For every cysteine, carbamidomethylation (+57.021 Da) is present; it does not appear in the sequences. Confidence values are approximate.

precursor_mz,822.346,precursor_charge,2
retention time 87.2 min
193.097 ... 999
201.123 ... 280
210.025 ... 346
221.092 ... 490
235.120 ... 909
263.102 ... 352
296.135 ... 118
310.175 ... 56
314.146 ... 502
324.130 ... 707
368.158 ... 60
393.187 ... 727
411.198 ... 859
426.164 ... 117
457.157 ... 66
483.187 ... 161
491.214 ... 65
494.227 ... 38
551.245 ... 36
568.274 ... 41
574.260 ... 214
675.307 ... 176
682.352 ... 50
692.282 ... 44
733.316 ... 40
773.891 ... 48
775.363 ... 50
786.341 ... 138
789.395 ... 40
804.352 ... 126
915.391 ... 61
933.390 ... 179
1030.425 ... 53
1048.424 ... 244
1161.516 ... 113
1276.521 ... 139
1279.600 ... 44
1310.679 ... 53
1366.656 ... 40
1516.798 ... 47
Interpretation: GYFDLDEETYPHGT
ID confidence: firm, 99%
Calculated monoisotopic mass: 1642.6787 Da
Backbone bonds with an ion: 10 of 13
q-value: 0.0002
Species: Salmo salar
Peptide ends: one end was not made by the enzyme
Peak annotations:
193.097,a_2
235.120,internal PH
411.198,y_4
393.187,y_4-H2O
314.146,y_3
221.092,b_2
263.102,internal FD
1048.424,y_9
574.260,y_5
933.390,y_8
675.307,y_6
483.187,b_4
1276.521,y_11
786.341,y_7-H2O
804.352,y_7
296.135,y_3-H2O
426.164,internal YFD
1161.516,y_10
491.214,internal FDLD
915.391,y_8-H2O
368.158,b_3

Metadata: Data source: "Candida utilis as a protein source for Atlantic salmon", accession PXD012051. The sample is from Salmo salar. Sample details: material: blood plasma. The proteins were cleaved with trypsin. What were the spectra measured on? Q Exactive.